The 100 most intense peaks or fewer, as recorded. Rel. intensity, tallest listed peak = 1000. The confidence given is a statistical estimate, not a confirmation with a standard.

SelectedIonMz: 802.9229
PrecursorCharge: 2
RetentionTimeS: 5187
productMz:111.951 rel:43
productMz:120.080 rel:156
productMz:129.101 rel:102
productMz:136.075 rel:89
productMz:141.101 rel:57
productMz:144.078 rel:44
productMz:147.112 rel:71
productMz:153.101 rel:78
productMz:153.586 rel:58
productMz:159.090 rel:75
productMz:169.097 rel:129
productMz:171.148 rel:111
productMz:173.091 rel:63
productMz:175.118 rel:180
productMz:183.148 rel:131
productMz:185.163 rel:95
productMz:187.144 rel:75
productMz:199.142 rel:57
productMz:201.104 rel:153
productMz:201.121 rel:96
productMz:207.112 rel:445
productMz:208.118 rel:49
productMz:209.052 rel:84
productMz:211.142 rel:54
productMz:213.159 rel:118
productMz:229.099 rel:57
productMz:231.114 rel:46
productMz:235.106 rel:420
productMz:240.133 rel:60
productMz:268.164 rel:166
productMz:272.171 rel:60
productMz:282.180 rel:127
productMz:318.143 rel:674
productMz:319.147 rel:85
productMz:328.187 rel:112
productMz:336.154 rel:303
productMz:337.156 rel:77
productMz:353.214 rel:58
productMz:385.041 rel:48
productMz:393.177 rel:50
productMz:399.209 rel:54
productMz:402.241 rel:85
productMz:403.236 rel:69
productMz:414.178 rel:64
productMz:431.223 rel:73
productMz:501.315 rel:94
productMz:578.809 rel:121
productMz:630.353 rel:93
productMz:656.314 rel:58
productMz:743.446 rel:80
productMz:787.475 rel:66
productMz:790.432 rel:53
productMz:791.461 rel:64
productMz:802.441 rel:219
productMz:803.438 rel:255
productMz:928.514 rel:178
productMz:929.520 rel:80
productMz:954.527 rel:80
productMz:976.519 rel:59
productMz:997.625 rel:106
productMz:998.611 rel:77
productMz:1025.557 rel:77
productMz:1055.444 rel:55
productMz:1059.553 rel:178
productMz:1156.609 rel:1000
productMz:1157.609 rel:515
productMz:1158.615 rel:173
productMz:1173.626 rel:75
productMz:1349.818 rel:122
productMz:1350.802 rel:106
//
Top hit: SFTLPMGQLEVGGLR, secure
Modified residues: none; Formula: C71H117N19O21S; Error: -5.0 ppm; Matched intensity: 59%; Bonds covered: 10 of 14; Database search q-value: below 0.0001; From protein: Uncharacterized protein (NITMOv2_1154, A0A0K2G9G9); Species: Nitrospira moscoviensis; Neutral mass: 1603.831 Da
Annotated peaks:
  120.080 immonium F
  175.118 y1
  183.148 internal LP-CO
  201.104 internal PM-CO
  207.112 a2
  211.142 internal LP
  229.099 internal PM
  235.106 b2
  318.143 b3-H2O
  319.147 b3-H2O isotope
  336.154 b3
  337.156 b3 isotope
  402.241 y4
  414.178 internal PMGQ
  431.223 b4-H2O
  501.315 y5
  578.809 y11++
  630.353 y6
  743.446 y7
  928.514 y9
  929.520 y9 isotope
  1059.553 y10
  1156.609 y11
  1157.609 y11 isotope
  1158.615 y11 2nd isotope

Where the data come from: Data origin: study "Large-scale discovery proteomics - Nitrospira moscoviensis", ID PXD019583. The sample derives from Nitrospira moscoviensis. Experimental condition: run type: fraction series; strain: M-1; genome: NZ_CP011801.1; material: cells; medium: NOB mineral salts medium with nitrite; setting: membrane bioreactor, steady state; extract: soluble protein fraction, high pH reversed-phase fractionated; fraction: high pH fraction 8. Protease: trypsin. The peptides were measured on Q Exactive.